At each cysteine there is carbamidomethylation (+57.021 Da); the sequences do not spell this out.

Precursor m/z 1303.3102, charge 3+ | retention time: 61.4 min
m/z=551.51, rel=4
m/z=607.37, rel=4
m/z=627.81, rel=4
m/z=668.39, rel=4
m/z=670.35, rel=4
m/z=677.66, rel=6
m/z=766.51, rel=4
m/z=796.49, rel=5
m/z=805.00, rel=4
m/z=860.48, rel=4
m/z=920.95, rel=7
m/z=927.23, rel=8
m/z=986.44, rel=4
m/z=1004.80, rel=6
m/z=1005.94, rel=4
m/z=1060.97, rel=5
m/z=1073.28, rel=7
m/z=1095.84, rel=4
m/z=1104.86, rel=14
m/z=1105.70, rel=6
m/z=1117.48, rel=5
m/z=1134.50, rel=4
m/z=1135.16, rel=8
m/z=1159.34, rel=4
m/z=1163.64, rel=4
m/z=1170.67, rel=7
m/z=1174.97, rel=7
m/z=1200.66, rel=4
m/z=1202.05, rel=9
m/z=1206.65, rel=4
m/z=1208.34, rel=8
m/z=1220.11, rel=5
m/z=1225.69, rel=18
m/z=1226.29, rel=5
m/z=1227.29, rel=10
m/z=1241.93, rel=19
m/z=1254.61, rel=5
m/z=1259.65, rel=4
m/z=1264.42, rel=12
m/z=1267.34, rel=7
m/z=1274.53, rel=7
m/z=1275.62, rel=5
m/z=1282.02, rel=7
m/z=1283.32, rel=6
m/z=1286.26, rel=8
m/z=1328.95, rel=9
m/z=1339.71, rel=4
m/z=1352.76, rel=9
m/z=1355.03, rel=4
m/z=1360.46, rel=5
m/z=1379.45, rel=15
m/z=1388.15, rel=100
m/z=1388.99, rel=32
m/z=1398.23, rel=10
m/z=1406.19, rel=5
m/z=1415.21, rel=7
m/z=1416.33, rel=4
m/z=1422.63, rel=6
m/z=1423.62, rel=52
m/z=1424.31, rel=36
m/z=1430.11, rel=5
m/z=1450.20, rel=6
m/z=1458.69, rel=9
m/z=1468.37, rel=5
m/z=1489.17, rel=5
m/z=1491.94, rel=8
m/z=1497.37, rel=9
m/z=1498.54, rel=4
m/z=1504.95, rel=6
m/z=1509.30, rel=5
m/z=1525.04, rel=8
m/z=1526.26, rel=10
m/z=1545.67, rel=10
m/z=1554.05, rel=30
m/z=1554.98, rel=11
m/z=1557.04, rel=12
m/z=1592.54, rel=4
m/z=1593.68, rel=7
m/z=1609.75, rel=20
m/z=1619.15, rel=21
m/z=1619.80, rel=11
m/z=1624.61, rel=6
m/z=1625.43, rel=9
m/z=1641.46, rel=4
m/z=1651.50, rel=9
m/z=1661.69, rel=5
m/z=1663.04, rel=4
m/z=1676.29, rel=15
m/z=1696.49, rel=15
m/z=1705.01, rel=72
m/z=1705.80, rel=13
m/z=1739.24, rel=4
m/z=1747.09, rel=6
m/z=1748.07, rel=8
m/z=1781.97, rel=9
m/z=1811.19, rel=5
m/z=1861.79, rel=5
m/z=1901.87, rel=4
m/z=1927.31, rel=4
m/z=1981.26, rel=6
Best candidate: DATNVGDEGGFAPNILENSEALELVKEAIDKAGYTEK - high, 90%
Modified residues: none; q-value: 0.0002; Protein match: Gamma-enolase (Eno2, P07323); Residues: 203-239; Observed mass: 3906.909 Da; Stretches of unproven order: D1-T3, N4-E8, G9-F11, P13-I15, L16-S19, E20-V25, K26-D30, A32-K37
Assigned peaks:
668.39,y6
796.49,y7
1104.86,y20^2+ or b32^3+
1134.50,b12
1206.65,y11-H2O
1225.69,y22^2+
1352.76,y12
1388.15,y25^2+
1398.23,b27-H2O^2+
1423.62,y26^2+
1458.69,b15
1554.05,y29^2+
1557.04,b30^2+
1609.75,y30-H2O^2+ or y30-NH3^2+
1811.19,y34^2+
1901.87,b19

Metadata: Sample species: Rattus norvegicus. Sample details: strain: Brown Norway; material: retina. The proteins were cleaved with trypsin. Recorded on LTQ Orbitrap Velos. Fragments were measured at unit resolution, so match them within 0.5 m/z.